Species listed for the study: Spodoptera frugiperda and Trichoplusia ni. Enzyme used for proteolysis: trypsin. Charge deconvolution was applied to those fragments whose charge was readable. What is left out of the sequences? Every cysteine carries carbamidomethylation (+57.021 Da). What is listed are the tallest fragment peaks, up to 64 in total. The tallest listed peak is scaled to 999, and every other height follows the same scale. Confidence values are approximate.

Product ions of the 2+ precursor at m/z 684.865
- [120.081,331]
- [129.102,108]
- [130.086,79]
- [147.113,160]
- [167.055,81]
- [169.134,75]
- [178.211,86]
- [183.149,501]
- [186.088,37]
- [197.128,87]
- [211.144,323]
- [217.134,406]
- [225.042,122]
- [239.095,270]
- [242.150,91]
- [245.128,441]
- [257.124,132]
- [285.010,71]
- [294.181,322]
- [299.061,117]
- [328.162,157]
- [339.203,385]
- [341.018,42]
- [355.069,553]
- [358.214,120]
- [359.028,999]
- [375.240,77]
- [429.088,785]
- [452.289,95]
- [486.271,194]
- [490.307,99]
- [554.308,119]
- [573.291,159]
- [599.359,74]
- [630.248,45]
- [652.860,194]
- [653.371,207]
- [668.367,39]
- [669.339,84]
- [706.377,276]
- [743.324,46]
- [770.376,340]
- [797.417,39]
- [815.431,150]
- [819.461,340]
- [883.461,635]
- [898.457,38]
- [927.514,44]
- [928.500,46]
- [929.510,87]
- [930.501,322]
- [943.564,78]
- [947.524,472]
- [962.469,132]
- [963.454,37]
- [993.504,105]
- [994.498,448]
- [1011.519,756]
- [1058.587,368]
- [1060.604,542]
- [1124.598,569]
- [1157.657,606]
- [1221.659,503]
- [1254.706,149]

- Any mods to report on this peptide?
  Yes, the following: oxidation on M8.

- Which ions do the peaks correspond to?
  1011.519 -> y8, 883.461 -> y7, 1157.657 -> y10-CH4SO, 1124.598 -> y9, 1060.604 -> y9-CH4SO, 1221.659 -> y10, 947.524 -> y8-CH4SO, 994.498 -> y8-NH3, 245.128 -> b2, 217.134 -> a2, 339.203 -> PIQ internal, 770.376 -> y6, 819.461 -> y7-CH4SO, 120.081 -> imm. F, 294.181 -> y2, 706.377 -> y6-CH4SO, 486.271 -> b4, 147.113 -> y1, 815.431 -> b7, 962.469 -> b8, 358.214 -> b3, 129.102 -> y1-H2O, 993.504 -> y8-H2O, 490.307 -> y4-CH4SO, 452.289 -> PIQL internal, 130.086 -> y1-NH3, 599.359 -> b5, 797.417 -> b7-H2O, 668.367 -> PIQLTD internal

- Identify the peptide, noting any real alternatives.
  FPIQLTDM(ox)IFK (confidence 0.99)

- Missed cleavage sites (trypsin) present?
  Zero.

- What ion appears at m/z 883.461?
  m/z 883.461 is y7: the last 7 residues (LTDMIFK), charge 1+.

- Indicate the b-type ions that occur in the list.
  b2, b3, b4, b5, b7 and b8.